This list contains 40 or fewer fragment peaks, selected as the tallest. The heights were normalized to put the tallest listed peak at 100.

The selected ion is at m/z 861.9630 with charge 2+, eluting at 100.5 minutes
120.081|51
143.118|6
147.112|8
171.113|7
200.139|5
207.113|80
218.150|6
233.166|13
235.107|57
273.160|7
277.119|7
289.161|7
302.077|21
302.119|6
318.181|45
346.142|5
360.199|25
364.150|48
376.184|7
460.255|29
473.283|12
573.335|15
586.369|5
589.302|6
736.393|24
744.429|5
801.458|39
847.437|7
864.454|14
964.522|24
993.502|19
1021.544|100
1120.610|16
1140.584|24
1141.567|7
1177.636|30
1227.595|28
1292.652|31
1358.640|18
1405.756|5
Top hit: GIFIDGVGYGSALIANR (firm)
Modifications: none
Formula: C78H123N21O23
Theoretical neutral mass: 1721.9101 Da
Mass error: +0.8 ppm
Cleavages seen: 13 of 16
Neutral mass: 1721.911 Da
Order not shown by the fragments: G1-I2, S11-A12, N16-R17
Peaks accounted for:
120.081 → immonium F
143.118 → a2
171.113 → b2
289.161 → y2
318.181 → b3
360.199 → y3
376.184 → FID internal
473.283 → y4
586.369 → y5
744.429 → y7
801.458 → y8
964.522 → y9
1021.544 → y10
1120.610 → y11
1177.636 → y12
1292.652 → y13
1405.756 → y14
Probable second peptide in the scan: SFEMSFEQYLNQAK/2 at m/z 861.39, with y1 147.112, y2 218.150, b2 235.107, b3 364.150, y4 460.255, y5 573.335, y7 864.454, y8 993.502, y10 1227.595, y11 1358.640

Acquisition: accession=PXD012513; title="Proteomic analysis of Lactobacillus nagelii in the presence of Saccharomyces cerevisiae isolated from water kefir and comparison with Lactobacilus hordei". Cultures TCA-precipitated, acetone washed, urea lysis with glass-bead disruption, DTT reduction, chloroacetamide alkylation, trypsin digestion, C18 desalting; nanoLC C18 120 min gradient on Q Exactive HF, data-dependent HCD, label-free. The sample: organism: Liquorilactobacillus hordei; strain: TMW 1.1822; material: whole culture cells; treatment: none (single culture); time: 10 hour; medium: water kefir medium. The enzyme used for digestion was trypsin. Data were collected with HCD fragmentation on Q Exactive HF.